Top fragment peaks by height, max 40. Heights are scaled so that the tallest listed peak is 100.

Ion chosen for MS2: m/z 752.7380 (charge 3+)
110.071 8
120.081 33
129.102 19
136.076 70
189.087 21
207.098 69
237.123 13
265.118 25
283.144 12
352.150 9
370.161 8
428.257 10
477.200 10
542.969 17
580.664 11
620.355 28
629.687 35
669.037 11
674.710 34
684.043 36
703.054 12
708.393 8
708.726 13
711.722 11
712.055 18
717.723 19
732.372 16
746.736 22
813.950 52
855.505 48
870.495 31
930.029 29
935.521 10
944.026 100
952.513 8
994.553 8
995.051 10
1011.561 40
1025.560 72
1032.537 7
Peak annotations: y2+ +TS = 207.10; y3+ +Y = 370.16; b4+ = 428.26; b8+ = 855.51; b15++ = 813.95; b16++ +I = 870.50; b17++ +F = 944.03; b18++ +Y = 1025.56; y2-H2O+ = 189.09; y3-H2O+ = 352.15; b17-NH3++ = 935.52; parent-H2O+++ = 746.74; int YT-CO = 237.12; int YT = 265.12; immonium F = 120.08; immonium Y = 136.08
Top hit: AIRSKIADGSVKREDIFYTS
Chance of being right: 0.90
Modifications: none
Molecular formula: C99H162N28O32
Monoisotopic mass: 2255.1910 Da
Precursor error: +0.5 ppm
Explained intensity: 58%
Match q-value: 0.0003
Measured neutral mass: 2255.192 Da
Residues the ladder does not order: A1-S4, K5-D8, G9-D15, T19-S20

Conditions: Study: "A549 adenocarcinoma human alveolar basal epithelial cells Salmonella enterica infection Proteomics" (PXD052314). Species in the dataset: Escherichia coli and Homo sapiens. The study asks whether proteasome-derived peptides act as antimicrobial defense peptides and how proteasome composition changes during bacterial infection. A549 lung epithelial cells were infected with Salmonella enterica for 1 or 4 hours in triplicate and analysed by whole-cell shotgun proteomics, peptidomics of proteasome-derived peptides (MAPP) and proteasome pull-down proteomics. Sample conditions: strain: A549; material: cells. No protease was added before measurement. Instrument = Orbitrap Exploris 480; fragmentation = HCD.